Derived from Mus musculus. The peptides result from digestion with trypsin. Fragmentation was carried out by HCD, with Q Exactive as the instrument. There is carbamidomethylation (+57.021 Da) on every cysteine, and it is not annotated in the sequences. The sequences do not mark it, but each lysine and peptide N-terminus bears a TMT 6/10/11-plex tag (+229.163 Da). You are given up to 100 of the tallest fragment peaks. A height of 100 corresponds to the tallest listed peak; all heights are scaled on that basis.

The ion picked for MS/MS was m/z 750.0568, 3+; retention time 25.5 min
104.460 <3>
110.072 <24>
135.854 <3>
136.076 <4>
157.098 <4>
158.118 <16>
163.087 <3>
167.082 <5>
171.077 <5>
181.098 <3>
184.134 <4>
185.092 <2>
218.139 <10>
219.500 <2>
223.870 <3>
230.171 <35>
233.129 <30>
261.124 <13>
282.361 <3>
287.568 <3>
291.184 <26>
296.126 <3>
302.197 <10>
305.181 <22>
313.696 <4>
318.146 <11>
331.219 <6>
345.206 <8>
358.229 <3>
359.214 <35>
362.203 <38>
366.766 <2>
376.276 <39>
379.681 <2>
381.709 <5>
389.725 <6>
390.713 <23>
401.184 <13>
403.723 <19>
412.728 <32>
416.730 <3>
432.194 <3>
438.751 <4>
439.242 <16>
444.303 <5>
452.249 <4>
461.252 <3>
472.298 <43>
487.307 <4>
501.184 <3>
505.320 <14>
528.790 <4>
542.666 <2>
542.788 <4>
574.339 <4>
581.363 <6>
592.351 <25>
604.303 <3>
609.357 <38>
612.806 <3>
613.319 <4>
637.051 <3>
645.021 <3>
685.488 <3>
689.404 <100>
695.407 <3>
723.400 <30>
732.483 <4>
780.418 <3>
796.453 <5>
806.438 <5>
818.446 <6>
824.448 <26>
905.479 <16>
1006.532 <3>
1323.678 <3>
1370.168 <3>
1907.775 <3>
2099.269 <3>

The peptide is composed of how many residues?
The peptide has 16 residues.

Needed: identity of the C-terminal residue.
Lysine, i.e. K.

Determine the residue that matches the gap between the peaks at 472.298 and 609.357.
Gap 137.059: histidine (H), residue mass 137.059.

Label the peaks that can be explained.
376.28 -> y1 +K, 505.32 -> y2 +E, 592.35 -> y3 +S, 689.40 -> y4 +P, 345.21 -> y4++, 818.45 -> y5 +E, 905.48 -> y6 +S, 1006.53 -> y7 +T, 359.21 -> b1 +E, 472.30 -> b2 +L, 609.36 -> b3 +H, 305.18 -> b3++, 723.40 -> b4 +N, 362.20 -> b4++, 824.45 -> b5 +T, 412.73 -> b5++, 461.25 -> b6++ +P, 542.79 -> b7++ +Y, 487.31 -> y2-H2O, 574.34 -> y3-H2O, 806.44 -> b5-H2O, 403.72 -> b5-H2O++, 452.25 -> b6-H2O++, 331.22 -> a1, 444.30 -> a2, 581.36 -> a3, 695.41 -> a4, 796.45 -> a5, 157.10 -> internal PS-CO, 167.08 -> internal PS-H2O, 185.09 -> internal PS, 233.13 -> internal PY-CO, 261.12 -> internal PY, 318.15 -> internal PYG, 110.07 -> immonium H, 136.08 -> immonium Y, 230.17 -> intact tag

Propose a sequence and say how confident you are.
ELHNTPYGTTSEPSEK, 99%

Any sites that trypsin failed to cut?
Missed cleavages: none.

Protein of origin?
BTB/POZ domain-containing protein KCTD5 (Kctd5, Q8VC57), residues 208 to 223.